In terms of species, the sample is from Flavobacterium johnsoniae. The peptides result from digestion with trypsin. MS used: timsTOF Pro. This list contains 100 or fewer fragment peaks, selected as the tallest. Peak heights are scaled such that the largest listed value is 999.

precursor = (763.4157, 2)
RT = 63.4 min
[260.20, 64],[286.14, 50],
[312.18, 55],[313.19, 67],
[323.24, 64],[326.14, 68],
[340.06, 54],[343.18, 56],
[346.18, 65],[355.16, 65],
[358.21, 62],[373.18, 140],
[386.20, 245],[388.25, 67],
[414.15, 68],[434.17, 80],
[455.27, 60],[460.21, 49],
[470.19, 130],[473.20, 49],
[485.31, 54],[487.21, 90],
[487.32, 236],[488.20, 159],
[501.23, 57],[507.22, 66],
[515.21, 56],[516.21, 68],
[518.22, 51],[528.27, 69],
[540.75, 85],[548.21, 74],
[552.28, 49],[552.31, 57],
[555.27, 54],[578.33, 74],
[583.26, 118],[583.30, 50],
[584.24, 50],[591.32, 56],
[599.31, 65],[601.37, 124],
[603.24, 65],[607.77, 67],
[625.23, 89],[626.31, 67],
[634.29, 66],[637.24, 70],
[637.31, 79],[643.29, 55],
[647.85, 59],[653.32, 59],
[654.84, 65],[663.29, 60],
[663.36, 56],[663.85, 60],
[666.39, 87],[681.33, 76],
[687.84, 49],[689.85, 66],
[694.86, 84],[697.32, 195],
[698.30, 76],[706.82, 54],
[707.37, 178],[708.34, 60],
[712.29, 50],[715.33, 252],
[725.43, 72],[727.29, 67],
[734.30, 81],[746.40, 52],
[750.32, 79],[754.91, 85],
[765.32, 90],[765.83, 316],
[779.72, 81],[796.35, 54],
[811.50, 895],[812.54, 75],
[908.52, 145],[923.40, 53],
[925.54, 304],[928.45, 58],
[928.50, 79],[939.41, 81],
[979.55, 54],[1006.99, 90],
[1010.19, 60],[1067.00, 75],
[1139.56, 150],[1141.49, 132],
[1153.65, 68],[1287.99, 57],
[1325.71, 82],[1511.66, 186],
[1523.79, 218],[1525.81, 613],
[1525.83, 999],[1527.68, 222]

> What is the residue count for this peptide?
Number of residues: 14.

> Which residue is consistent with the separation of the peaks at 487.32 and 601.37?
A difference of 114.05 is observed; it matches asparagine (N), residue mass 114.04.

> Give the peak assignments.
260.20 y2 | 286.14 int. GDL | 355.16 b4-H2O | 373.18 b4 | 388.25 y3 | 460.21 a5 | 470.19 b5-H2O | 487.32 y4 | 488.20 b5 | 601.37 y5 | 654.84 y12-NH3++ | 663.36 y12++ | 697.32 b7-H2O | 698.30 b7-NH3 | 715.33 b7 | 754.91 precursor-NH3++ | 811.50 y7 | 908.52 y8-NH3 | 925.54 y8 | 1153.65 y10 | 1325.71 y12 | 1525.81 precursor

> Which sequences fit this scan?
LSN(+0.98)GDLNPINVQIK
Probability correct: 0.95
Close rivals: none close

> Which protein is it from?
Uncharacterized conserved protein, DUF58 family, contains vWF domain (SAMN05444388_10635, A0A1M7C4R7), residues 72 to 85.

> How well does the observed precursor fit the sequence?
Calculated m/z: 763.4147; error: +1.4 ppm.